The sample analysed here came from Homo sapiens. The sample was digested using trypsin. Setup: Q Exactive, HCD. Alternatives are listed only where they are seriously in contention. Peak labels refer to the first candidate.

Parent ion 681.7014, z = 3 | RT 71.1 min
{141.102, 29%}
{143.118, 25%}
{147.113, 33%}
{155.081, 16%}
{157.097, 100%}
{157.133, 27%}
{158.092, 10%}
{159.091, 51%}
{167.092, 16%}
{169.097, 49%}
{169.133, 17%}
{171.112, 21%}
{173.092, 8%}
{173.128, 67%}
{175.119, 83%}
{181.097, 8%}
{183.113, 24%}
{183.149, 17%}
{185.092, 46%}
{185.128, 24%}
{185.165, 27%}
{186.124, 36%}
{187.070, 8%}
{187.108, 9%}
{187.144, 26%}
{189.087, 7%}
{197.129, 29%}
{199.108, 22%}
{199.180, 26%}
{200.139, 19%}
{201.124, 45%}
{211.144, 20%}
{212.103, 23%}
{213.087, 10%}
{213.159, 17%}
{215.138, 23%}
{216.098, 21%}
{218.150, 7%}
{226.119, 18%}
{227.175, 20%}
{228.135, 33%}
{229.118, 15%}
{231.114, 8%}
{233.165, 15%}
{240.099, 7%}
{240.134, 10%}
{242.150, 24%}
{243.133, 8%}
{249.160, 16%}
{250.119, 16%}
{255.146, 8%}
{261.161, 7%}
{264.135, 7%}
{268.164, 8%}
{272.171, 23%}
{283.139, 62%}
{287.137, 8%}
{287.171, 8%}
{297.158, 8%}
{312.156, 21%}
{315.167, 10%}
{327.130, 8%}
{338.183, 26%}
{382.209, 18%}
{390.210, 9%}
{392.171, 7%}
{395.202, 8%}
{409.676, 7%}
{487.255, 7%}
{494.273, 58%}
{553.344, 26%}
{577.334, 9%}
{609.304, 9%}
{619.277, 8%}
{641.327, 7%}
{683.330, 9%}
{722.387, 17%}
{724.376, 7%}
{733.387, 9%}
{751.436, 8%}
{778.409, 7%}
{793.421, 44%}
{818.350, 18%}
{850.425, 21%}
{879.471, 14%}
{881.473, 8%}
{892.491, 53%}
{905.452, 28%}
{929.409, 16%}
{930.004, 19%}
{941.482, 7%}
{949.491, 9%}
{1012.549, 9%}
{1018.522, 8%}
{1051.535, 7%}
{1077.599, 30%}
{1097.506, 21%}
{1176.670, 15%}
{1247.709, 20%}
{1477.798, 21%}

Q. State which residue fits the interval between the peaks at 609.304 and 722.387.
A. A difference of 113.083 is observed; it matches leucine or isoleucine (L/I), residue mass 113.084.

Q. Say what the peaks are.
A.
175.119: y(1)
338.183: y(2)
395.202: y(3)
494.273: y(4)
609.304: y(5)
722.387: y(6)
793.421: y(7)
892.491: y(8)
1077.599: y(9)
1176.670: y(10)
1247.709: y(11)
1477.798: y(13)
881.473: y(16)++
930.004: y(17)++
185.092: b(2)
158.092: y(1)-NH3
264.135: b(3)-H2O
157.097: a(2)
283.139: internal PGQ
382.209: internal PGQV

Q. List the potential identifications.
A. SPPGQVTEAVK(cam)VAIDVGYR (0.90)

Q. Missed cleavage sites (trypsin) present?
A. The peptide contains none.